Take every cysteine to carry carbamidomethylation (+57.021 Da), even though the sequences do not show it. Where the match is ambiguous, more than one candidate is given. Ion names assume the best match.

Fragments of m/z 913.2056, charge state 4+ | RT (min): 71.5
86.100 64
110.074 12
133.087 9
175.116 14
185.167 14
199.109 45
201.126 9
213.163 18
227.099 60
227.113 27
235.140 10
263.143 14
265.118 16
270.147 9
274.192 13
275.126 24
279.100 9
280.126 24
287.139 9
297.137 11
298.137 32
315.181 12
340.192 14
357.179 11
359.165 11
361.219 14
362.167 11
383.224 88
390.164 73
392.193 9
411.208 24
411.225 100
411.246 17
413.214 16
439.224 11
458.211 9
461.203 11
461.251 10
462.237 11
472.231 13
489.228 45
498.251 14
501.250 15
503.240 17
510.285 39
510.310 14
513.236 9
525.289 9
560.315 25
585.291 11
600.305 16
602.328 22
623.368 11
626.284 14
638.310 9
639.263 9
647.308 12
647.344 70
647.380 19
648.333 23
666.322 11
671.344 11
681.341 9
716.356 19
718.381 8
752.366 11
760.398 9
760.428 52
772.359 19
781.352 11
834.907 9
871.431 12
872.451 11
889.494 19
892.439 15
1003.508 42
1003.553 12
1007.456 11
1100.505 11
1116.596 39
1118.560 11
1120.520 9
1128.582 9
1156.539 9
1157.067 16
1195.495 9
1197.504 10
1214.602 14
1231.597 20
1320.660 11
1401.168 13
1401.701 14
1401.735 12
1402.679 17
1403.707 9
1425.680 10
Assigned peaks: [(175.12, "y1 +R"), (274.19, "y2 +V"), (361.22, "y3 +S"), (560.32, "y5 +AQ"), (647.34, "y6 +S"), (760.43, "y7 +I"), (1003.51, "y9 +NE"), (1116.60, "y10 +L"), (1401.74, "y13 +GLD"), (892.44, "y16(2+) +HNM"), (1401.17, "y24(2+)"), (298.14, "b3 +[Gln->pyro-Glu]-QSV"), (411.23, "b4 +I"), (510.29, "b5 +V"), (623.37, "b6 +L"), (872.45, "y8-17"), (1214.60, "y11-17"), (280.13, "b3-18"), (270.15, "a3"), (383.22, "a4"), (390.16, "PEY internal"), (392.19, "PFF internal"), (489.23, "PEYV internal"), (716.36, "PEYVIN internal"), (110.07, "imm. H")]
ID: [Gln->pyro-Glu]-QSVIVLPEYVINPFFHHNMGLDLNEISAQSVR 90%
PTMs: cyclisation to pyroglutamate on the N-terminus
Precursor error: -12.8 ppm
Share of listed intensity explained: 43%
Bond coverage: 15 of 31
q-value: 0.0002
Protein match: Carbon-nitrogen hydrolase family protein (RGC53_01745, A0AAW8XDX6)
Protein's organism: Helicobacter pylori
Measured neutral mass: 3648.793 Da
Residues the ladder does not order: Q1-V3, P7-E8, Y9-H16, H17-M19, G20-D22, N24-E25, A28-Q29

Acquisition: Recorded for this sample: organism: Helicobacter pylori. The proteins had been digested by trypsin.